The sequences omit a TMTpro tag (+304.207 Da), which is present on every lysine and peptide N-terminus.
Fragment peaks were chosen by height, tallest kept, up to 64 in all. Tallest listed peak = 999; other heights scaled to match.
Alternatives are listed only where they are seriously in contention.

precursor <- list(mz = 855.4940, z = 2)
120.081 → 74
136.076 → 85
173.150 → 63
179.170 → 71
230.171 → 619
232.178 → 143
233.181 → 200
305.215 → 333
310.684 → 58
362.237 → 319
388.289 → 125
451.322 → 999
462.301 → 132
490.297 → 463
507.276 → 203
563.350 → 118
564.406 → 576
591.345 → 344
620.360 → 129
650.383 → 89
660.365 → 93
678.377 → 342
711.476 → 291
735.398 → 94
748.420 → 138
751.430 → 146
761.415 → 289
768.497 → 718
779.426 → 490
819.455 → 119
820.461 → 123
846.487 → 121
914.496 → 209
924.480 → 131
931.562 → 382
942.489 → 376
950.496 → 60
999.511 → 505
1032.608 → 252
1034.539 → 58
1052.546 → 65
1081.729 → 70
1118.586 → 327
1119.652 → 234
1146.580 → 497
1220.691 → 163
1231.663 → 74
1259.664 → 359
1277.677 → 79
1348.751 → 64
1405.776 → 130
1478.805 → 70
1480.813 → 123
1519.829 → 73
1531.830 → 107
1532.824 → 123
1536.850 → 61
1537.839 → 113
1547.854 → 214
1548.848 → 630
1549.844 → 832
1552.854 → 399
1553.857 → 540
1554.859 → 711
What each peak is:
- imm F, 120.08
- imm Y, 136.08
- tag ion, 305.22
- b1, 362.24
- y1, 451.32
- a2, 462.30
- b2, 490.30
- a3, 563.35
- y2, 564.41
- b3, 591.35
- a4, 650.38
- b4-H2O, 660.37
- b4, 678.38
- y3, 711.48
- a5, 751.43
- b5-H2O, 761.42
- y4, 768.50
- b5, 779.43
- precursor-H2O(2+), 846.49
- a6, 914.50
- b6-H2O, 924.48
- y5, 931.56
- b6, 942.49
- b7, 999.51
- y6, 1032.61
- a8, 1118.59
- b8, 1146.58
- y8, 1220.69
- a9, 1231.66
- b9, 1259.66
- y9, 1348.75
Plausible peptides:
- GQTSTYGFLK (confidence 0.99)
Modifications: only the fixed ones
Precursor error: +5.2 ppm
Matched intensity: 58%
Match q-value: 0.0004
Species: Mus musculus
Observed mass: 1708.973 Da
Residues whose order the peaks leave open: none

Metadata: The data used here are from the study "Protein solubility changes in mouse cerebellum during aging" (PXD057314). The sample comes from Mus musculus. The study examines how protein solubility in mouse cerebellum changes with age, profiling soluble and insoluble (insolubilome) tissue fractions. Samples were pooled in one 18-plex TMT set, and each run is one basic pH reverse phase fraction of that pooled mix. Proteins were cut into peptides with trypsin. Acquisition details: instrument Orbitrap Exploris 480, fragmentation HCD.